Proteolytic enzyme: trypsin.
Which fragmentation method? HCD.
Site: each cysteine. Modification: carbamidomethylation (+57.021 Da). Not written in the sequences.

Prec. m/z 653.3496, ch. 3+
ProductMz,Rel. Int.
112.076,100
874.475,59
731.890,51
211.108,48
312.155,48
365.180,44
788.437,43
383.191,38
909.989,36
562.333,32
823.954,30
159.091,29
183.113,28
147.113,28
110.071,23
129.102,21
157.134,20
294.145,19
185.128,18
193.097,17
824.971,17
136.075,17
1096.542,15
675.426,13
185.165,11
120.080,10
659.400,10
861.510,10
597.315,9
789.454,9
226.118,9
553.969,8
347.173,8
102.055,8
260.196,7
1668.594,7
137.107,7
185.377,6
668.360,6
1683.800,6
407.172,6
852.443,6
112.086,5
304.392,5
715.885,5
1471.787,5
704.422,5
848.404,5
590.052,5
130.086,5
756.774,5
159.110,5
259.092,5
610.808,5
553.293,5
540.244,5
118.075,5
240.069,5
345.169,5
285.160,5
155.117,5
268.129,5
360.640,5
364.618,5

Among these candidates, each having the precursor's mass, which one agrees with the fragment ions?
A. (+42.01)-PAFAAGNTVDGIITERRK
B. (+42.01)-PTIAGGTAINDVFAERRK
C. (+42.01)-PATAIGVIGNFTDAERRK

Option C: (+42.01)-PATAIGVIGNFTDAERRK. Match counts for b and y ions: 4 for A, 3 for B and 11 for C.

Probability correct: 99%
Peak labels: imm E 102.055; a1 112.076; imm R-NH3 112.086; imm F 120.080; y1-H2O 129.102; y1-NH3 130.086; y1 147.113; internal AI-CO 157.134; a2 183.113; internal AI 185.128; b2-H2O 193.097; b2 211.108; b3-H2O 294.145; b3 312.155; b4-H2O 365.180; b4 383.191; b6 553.293; y5 659.400; y13^2 731.890; y14^2 788.437; y15^2 823.954; y16^2 874.475; y17^2 909.989